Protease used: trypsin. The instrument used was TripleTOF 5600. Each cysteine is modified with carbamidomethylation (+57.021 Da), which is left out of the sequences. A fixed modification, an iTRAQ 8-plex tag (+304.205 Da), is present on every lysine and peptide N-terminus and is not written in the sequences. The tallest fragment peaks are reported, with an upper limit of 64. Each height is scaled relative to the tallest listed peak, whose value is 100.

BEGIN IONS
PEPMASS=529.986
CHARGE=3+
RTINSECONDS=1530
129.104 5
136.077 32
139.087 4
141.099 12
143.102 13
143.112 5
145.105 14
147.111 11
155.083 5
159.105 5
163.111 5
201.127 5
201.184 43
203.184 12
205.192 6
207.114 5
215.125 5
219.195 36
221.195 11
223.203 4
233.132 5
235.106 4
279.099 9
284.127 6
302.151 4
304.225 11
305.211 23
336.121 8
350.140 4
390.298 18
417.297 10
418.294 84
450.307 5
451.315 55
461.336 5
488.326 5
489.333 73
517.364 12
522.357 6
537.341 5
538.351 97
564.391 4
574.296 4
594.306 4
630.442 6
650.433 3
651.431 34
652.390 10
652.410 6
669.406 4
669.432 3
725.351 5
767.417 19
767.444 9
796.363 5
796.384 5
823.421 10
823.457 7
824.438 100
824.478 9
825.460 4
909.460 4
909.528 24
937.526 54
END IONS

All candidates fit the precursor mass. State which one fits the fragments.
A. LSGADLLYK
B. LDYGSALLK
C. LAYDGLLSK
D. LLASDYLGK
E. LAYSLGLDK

LAYDGLLSK (C). Matched fragment ions of the b and y series: 2 for A, 3 for B, 9 for C, 2 for D and 5 for E.

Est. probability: 99%
Peaks accounted for:
| m/z | ion |
|---|---|
| 451.315 | y1 |
| 538.351 | y2 |
| 651.431 | y3 |
| 418.294 | b1 |
| 489.333 | b2 |
| 652.390 | b3 |
| 767.417 | b4 |
| 824.438 | b5 |
| 937.526 | b6 |
| 390.298 | a1 |
| 461.336 | a2 |
| 909.528 | a6 |
| 235.106 | internal AY |
| 136.077 | immonium Y |
| 305.211 | cleaved tag |